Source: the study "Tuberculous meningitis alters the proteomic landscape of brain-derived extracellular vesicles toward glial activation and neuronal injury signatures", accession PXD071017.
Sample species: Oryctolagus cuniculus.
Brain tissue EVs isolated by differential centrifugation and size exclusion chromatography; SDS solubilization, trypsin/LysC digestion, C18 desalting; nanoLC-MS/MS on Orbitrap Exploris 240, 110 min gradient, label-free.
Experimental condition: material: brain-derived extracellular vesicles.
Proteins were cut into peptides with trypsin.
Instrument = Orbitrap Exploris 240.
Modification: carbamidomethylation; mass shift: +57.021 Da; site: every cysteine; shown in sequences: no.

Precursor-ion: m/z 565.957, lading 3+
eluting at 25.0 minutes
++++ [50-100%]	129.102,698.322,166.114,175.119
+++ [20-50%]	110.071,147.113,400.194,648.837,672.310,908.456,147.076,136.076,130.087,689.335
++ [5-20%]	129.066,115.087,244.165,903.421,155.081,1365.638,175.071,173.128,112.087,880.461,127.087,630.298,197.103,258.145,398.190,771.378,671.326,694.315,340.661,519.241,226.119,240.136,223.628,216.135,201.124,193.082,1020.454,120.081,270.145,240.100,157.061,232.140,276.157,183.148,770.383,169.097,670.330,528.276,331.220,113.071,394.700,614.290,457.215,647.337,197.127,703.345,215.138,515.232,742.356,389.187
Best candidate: GRADGPSGPLVGGEDRR (prob. 99%)
Modifications: none | Molecular formula: C68H114N26O25 | Calculated monoisotopic mass: 1694.8448 Da | Share of listed intensity explained: 46% | Cleavages seen: 9 of 16 | Organism: Oryctolagus cuniculus
Assignments:
* 112.09 = immonium R-NH3
* 127.09 = GP-CO internal
* 155.08 = GP internal
* 166.11 = y2++
* 175.12 = y1
* 197.10 = b2-NH3
* 223.63 = y3++
* 331.22 = y2
* 340.66 = b8-H2O++
* 389.19 = b9-H2O++
* 394.70 = y7++
* 398.19 = b9++
* 400.19 = b4
* 457.22 = b5
* 648.84 = y13++
* 670.33 = a8
* 671.33 = y6-H2O
* 672.31 = y6-NH3
* 689.34 = y6
* 698.32 = b8
* 770.38 = y7-H2O
* 771.38 = y7-NH3
* 880.46 = a10
* 908.46 = b10
* 1365.64 = b15